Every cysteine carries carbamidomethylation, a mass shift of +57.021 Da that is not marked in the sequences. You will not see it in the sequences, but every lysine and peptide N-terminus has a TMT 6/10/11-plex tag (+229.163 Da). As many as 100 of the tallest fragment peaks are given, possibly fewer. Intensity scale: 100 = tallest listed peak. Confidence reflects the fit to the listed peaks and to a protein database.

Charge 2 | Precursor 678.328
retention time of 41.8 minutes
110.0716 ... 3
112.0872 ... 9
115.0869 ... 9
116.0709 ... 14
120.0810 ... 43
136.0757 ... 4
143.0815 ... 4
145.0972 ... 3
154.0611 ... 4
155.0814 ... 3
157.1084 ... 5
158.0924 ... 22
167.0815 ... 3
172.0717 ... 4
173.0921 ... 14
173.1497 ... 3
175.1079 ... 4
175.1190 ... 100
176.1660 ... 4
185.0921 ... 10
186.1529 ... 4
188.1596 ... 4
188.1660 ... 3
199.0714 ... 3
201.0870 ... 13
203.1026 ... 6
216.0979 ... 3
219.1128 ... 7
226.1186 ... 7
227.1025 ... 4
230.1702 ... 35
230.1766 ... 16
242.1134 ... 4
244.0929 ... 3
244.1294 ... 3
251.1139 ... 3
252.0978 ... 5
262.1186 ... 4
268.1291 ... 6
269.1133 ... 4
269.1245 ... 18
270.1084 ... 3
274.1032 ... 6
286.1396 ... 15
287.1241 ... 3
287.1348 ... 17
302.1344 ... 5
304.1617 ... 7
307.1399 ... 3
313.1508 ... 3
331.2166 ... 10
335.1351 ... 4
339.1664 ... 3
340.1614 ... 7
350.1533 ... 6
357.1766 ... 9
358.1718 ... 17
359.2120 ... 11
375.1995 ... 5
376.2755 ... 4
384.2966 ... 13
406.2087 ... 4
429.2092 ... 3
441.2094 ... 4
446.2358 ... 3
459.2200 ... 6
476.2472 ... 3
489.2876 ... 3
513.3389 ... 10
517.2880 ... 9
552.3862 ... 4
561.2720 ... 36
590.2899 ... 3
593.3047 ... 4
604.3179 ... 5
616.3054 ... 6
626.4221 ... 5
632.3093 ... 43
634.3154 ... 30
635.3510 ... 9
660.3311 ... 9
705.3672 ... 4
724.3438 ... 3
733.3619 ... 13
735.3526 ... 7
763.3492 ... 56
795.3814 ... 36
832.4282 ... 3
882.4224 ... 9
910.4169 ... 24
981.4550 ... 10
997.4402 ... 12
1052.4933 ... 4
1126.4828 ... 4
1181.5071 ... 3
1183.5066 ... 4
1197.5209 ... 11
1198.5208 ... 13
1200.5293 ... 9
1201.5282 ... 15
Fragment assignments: 175.1190 (y1) | 763.3492 (b5) | 120.0810 (F immonium) | 632.3093 (b4) | 795.3814 (y7) | 561.2720 (b3) | 230.1702 (tag ion) | 910.4169 (b6) | 158.0924 (y1-NH3) | 287.1348 (y2-NH3) | 358.1718 (y3-NH3) | 173.0921 (int. AE-CO) | 201.0870 (int. AE) | 997.4402 (y9) | 359.2120 (b1) | 981.4550 (b7) | 331.2166 (a1) | 112.0872 (R-NH3 immonium) | 115.0869 (int. AA-CO) | 882.4224 (a6) | 219.1128 (int. FA) | 735.3526 (a5) | 304.1617 (y2) | 350.1533 (int. AMF) | 274.1032 (int. SDA) | 604.3179 (a4) | 375.1995 (y3) | 157.1084 (y1-H2O) | 593.3047 (y5) | 1052.4933 (b8) | 143.0815 (int. AA) | 429.2092 (y4-NH3) | 724.3438 (y6) | 446.2358 (y4)
Call: ESDAMFAAER, probability 0.99
Theoretical neutral mass: 1354.6390 Da
Explained intensity: 59%
Bonds covered: 8 of 9
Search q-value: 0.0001
Source protein: Hepatocyte growth factor-regulated tyrosine kinase substrate (HGS, O14964)
Protein positions: 147-156
Precursor neutral mass: 1354.641 Da

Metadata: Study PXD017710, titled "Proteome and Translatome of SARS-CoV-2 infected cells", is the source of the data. The sample was sourced from Homo sapiens. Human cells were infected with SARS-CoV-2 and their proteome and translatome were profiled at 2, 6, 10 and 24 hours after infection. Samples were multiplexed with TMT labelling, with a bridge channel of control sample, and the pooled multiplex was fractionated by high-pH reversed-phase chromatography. Experimental condition: run type: fraction series; material: cells; fraction: 1. The peptides result from digestion with trypsin. Tandem mass spectra were obtained on Q Exactive HF by means of HCD fragmentation.